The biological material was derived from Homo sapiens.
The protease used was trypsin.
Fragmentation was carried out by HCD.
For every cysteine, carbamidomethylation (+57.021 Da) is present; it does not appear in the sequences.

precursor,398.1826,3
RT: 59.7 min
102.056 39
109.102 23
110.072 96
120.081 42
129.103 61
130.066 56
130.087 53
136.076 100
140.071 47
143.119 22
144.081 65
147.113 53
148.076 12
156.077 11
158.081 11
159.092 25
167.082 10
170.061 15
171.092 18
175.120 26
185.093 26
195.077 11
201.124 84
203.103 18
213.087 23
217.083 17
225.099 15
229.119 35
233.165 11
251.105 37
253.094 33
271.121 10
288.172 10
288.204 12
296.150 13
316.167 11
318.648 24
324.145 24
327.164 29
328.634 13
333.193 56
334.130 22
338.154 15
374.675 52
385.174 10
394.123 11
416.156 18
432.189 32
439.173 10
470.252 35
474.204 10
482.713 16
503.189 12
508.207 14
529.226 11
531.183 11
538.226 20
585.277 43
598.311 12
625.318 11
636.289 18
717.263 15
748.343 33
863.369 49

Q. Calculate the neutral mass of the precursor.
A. 1191.526 Da, which is the difference m/z − 1.00728 multiplied by 3.

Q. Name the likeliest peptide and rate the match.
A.
* VETN[+0.9840]YDHWK 0.99

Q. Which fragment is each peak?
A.
y1 +K: 147.113
y2 +W: 333.193
y3 +H: 470.252
y4 +D: 585.277
y5 +Y: 748.343
y5++: 374.675
y6 +N[+0.9840]: 863.369
y6++: 432.189
y7++ +T: 482.713
b2 +VE: 229.119
y1-H2O: 129.103
y1-NH3: 130.087
y2-NH3: 316.167
y7-NH3++: 474.204
y8-H2O++: 538.226
a2: 201.124
TN[+0.9840] internal: 217.083
DH-CO internal: 225.099
DH internal: 253.094
HW-CO internal: 296.150
HW internal: 324.145
N[+0.9840]YD internal: 394.123
YDH internal: 416.156
DHW internal: 439.173
N[+0.9840]YDH internal: 531.183
immonium E: 102.056
immonium H: 110.072
immonium Y: 136.076
immonium W: 159.092

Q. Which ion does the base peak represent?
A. Assignment for m/z 136.076: immonium Y, i.e. the immonium ion of tyrosine.